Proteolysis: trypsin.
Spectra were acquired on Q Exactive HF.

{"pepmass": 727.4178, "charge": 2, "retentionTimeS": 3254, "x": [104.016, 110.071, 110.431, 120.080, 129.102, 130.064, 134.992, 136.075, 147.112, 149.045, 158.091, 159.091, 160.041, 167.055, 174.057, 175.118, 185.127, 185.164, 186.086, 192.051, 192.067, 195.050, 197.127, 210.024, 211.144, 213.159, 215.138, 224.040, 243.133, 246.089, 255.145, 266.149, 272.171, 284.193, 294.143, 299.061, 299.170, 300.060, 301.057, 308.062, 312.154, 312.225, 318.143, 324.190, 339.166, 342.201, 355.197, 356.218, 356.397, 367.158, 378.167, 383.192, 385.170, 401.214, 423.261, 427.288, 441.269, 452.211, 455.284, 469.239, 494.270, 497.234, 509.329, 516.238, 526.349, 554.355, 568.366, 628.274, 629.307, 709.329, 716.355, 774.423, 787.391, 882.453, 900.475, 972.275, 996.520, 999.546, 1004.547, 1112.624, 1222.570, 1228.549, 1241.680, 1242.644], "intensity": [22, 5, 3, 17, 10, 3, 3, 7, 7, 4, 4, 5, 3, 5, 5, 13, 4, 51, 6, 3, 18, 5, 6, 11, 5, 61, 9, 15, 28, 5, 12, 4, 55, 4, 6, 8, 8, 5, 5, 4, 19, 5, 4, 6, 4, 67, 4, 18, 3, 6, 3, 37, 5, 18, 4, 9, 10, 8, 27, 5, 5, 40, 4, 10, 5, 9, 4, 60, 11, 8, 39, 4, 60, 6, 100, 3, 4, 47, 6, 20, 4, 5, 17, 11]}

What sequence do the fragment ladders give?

Precursor: m/z 727.4178; charge: 2+; neutral mass: 1452.821 Da.

y ions: C-terminus first, starting mass water plus a proton (19.018):
y1 175.118: +156.100 = R
y2 272.171: +97.053 = P
y3 401.214: +129.043 = E
y4 516.238: +115.024 = D
y6 716.355: +200.117 = perhaps L/I + S, or T + V (order unknown)
y7 787.391: +71.036 = A
y8 900.475: +113.084 = L/I
y9 999.546: +99.071 = V
y10 1112.624: +113.078 = L/I
y11 1241.680: +129.056 = E
Intact peptide (MH+) less the final y ion: 212.15 = perhaps L/I + V (order unknown)

b series, reading in from the N-terminus, initial value a proton (1.007):
b2 213.159: +212.152 = perhaps L/I + V (order unknown)
b3 342.201: +129.042 = E
b4 455.284: +113.083 = L/I
b5 554.355: +99.071 = V

Result: <gap 212.152>ELVLA<gap 200.117>DEPR, incomplete where a mass is shown. L is written for L/I.

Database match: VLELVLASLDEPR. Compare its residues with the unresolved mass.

Gap 212.152 -> VL (212.152)
Gap 200.117 -> SL (200.116)
Its calculated mass is 1452.819 Da, and the precursor gives 1452.821.

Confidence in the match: 0.99
Assigned peaks:
| m/z | ion |
|---|---|
| 158.091 | y1-NH3 |
| 175.118 | y1 |
| 185.127 | int LA |
| 185.164 | a2 |
| 213.159 | b2 |
| 215.138 | int LE-CO |
| 243.133 | int LE |
| 255.145 | y2-NH3 |
| 272.171 | y2 |
| 284.193 | int VLA |
| 324.190 | b3-H2O |
| 342.201 | b3 |
| 356.218 | int LEL |
| 401.214 | y3 |
| 427.288 | a4 |
| 455.284 | b4 |
| 516.238 | y4 |
| 554.355 | b5 |
| 716.355 | y6 |
| 787.391 | y7 |
| 900.475 | y8 |
| 999.546 | y9 |
| 1112.624 | y10 |
| 1241.680 | y11 |